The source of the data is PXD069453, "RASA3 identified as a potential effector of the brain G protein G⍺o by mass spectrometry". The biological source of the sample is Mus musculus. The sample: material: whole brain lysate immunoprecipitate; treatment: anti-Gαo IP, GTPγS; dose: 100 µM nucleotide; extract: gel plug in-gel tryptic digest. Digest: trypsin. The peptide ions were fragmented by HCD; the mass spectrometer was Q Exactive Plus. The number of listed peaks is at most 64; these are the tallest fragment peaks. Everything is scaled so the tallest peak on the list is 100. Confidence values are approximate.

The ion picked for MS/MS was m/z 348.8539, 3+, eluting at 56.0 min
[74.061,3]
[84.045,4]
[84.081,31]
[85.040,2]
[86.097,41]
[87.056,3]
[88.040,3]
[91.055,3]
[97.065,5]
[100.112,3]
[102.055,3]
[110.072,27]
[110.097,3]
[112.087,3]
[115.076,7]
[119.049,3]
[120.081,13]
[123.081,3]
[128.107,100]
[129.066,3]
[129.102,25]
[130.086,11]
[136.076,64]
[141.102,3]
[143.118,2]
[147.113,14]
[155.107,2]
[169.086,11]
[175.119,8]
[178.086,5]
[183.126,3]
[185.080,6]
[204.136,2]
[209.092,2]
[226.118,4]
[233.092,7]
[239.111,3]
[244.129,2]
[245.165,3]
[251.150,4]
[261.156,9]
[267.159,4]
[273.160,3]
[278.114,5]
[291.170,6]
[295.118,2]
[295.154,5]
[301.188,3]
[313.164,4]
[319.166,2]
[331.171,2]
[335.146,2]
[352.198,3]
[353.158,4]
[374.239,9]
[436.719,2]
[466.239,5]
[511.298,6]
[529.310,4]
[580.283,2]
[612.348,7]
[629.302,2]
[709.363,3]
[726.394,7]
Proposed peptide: (+42.01)-LYNTHLNK [75%]
Ion assignments:
128.107,a1
136.076,immonium Y
86.097,immonium L/I
84.081,immonium K-NH3
110.072,immonium H
129.102,y1-H2O
147.113,y1
130.086,y1-NH3
261.156,y2
374.239,y3
726.394,y6
612.348,y5
511.298,y4
291.170,a2
466.239,internal-NTHL
278.114,internal-YN
353.158,internal-NTH
251.150,internal-HL
87.056,immonium N
74.061,y1^2+
709.363,y6-NH3
352.198,internal-THL
319.166,b2
335.146,internal-NTH-H2O
244.129,y2-NH3
436.719,y7-NH3^2+